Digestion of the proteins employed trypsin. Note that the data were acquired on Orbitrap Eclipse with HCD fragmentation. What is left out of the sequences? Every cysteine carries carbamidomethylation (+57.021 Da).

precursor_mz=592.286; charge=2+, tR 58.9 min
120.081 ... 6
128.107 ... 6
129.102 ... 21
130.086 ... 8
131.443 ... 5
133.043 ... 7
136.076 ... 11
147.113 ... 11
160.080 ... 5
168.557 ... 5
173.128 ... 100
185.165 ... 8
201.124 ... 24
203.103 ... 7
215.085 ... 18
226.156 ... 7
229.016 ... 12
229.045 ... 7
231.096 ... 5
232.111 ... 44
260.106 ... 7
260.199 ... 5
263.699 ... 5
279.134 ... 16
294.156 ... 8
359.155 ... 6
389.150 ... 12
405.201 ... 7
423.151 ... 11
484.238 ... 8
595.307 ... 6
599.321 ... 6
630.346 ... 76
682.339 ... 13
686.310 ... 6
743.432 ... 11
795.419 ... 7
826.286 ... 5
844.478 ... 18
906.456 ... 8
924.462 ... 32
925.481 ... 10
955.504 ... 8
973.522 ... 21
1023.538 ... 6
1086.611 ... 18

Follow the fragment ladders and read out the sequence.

A neutral mass of 1182.557 Da follows from the precursor at m/z 592.286 with charge 2+.

y series read C-terminus first; origin at water plus a proton (19.018):
y1 147.113: +128.095 = K
y2 260.199: +113.086 = L/I
y ion 595.307: +335.108 = an unassigned stretch
y ion 682.339: +87.032 = S
y ion 795.419: +113.080 = L/I
y ion 924.462: +129.043 = E
y ion 1023.538: +99.076 = V
How far from the last y ion to MH+? 160.03 = C(+57.02)

b ions in order from the N-terminus, measured from a proton (1.007):
b2 260.106: +259.099 = a gap that could be C(+57.02) + V, or M + Q
b3 389.150: +129.044 = E

Reading, N- to C-terminus: CVELS[335.108 Da]LK (unresolved stretches are given as masses). Any L could be I.

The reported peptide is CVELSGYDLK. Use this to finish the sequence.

GYD accounts for the 335.108 gap (calc. 335.112).
Peptide mass: 1182.559 Da (calculated).

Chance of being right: 99%
Fragment annotation: 147.113 y1, 260.199 y2, 595.307 y5, 682.339 y6, 795.419 y7, 924.462 y8, 1023.538 y9, 260.106 b2, 389.150 b3, 129.102 y1-H2O, 130.086 y1-NH3, 906.456 y8-H2O, 133.043 a1, 232.111 a2, 423.151 internal SGYD, 136.076 imm. Y